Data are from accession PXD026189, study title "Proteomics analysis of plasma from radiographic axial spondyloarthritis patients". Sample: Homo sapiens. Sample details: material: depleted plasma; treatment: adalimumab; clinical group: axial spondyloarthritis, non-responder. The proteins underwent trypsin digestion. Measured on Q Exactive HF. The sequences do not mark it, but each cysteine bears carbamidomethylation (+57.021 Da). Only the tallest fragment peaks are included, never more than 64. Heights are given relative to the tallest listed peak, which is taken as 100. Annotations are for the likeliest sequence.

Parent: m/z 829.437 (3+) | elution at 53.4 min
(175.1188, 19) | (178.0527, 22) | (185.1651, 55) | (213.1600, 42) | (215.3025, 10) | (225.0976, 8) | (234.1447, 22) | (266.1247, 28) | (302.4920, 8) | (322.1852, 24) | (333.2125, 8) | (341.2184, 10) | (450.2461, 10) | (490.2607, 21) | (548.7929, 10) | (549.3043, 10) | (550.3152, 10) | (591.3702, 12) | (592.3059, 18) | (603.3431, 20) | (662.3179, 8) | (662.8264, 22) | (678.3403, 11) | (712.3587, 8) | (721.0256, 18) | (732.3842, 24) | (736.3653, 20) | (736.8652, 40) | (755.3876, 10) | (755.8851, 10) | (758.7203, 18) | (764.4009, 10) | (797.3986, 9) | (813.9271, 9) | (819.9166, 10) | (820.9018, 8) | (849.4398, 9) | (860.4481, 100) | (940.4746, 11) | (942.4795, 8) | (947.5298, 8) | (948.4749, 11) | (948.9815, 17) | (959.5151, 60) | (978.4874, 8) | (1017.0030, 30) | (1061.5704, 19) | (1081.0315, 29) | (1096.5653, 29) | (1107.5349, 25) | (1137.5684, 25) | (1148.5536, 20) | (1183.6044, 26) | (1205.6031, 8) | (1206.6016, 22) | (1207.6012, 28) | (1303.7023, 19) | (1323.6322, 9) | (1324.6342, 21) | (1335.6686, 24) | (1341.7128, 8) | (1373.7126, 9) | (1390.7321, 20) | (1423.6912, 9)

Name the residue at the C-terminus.
Arginine, i.e. R.

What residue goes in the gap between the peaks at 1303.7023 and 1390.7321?
The peaks are 87.0298 apart, matching serine (S) with residue mass 87.0320.

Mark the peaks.
y1 = 175.1188 | y4 = 490.2607 | y5 = 603.3431 | y6 = 732.3842 | y7 = 860.4481 | y8 = 959.5151 | y9 = 1096.5653 | y9^2 = 548.7929 | y10 = 1183.6044 | y10^2 = 592.3059 | y14^2 = 819.9166 | y16^2 = 948.4749 | y17^2 = 1017.0030 | y19^2 = 1081.0315 | y19^3 = 721.0256 | y20^2 = 1137.5684 | y20^3 = 758.7203 | b2 = 213.1600 | b6 = 591.3702 | b9 = 947.5298 | b10 = 1061.5704 | b12 = 1303.7023 | b13 = 1390.7321 | b14^2 = 764.4009 | b15^2 = 813.9271 | b17^2 = 942.4795 | b13-NH3 = 1373.7126 | b14-H2O^2 = 755.3876 | b14-NH3^2 = 755.8851 | a2 = 185.1651 | internal SH = 225.0976 | internal HQ = 266.1247 | y16^2 isotope = 948.9815

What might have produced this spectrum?
VILGAHQEVNLESHVQEIEVSR (confidence 0.99)